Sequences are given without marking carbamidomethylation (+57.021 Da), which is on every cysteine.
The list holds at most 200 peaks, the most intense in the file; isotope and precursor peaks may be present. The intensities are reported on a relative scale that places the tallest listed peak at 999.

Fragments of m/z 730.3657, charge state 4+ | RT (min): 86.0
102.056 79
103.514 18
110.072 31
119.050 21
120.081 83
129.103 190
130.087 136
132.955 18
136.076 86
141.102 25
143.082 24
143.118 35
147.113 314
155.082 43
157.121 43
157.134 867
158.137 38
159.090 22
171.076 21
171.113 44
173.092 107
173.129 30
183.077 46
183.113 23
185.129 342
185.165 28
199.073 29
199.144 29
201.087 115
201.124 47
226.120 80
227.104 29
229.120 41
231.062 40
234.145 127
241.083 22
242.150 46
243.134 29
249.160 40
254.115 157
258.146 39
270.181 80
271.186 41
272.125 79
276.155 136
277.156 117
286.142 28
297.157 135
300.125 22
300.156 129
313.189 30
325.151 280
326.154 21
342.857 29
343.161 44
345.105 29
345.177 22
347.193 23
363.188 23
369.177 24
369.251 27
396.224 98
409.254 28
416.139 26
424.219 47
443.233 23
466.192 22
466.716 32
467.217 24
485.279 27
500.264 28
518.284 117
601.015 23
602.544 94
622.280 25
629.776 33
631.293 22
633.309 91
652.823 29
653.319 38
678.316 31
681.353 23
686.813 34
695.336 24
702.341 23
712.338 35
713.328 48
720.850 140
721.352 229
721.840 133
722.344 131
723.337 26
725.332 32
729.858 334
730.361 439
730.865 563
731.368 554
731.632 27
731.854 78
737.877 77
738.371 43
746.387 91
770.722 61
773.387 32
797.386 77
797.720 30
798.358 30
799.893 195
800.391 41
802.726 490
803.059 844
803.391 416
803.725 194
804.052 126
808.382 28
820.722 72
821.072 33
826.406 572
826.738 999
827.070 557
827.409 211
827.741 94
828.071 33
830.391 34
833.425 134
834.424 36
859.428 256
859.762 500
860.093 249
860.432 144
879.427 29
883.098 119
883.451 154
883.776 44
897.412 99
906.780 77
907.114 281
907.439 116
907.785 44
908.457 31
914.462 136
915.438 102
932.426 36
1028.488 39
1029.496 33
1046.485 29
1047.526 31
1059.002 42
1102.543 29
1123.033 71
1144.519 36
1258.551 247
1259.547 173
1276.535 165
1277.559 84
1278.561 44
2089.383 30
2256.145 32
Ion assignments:
- y1, 147.11
- y2, 234.15
- y3, 363.19
- y8, 932.43
- y8(2+), 466.72
- y10, 1102.54
- y15(2+), 799.89
- b2, 201.09
- b3, 272.13
- b4, 343.16
- b19(2+), 908.46
- y1-18, 129.10
- y1-17, 130.09
- y3-18, 345.18
- b2-18, 183.08
- b3-18, 254.12
- b4-18, 325.15
- b5-18, 424.22
- a1, 102.06
- a2, 173.09
- b4-18 iso1, 326.15
- y8(2+) iso1, 467.22
- y15(2+) iso1, 800.39
Call: EAAAVAPPERGVGNGRAPDVAPEEVDESK with an M+1 precursor
Chance of being right: 75%
Lower-ranked matches: EAAAVAPPERGVGN[Deamidated]GRAPDVAPEEVDESK - 10%
The extra dalton could be deamidation or an isotope peak.
Precursor neutral mass: 2917.434 Da (M+1 peak)

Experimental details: The biological source of the sample is Homo sapiens. Sample details: method: Q Exactive, LC-MS/MS. For digestion, trypsin was used. The spectra were recorded with HCD fragmentation.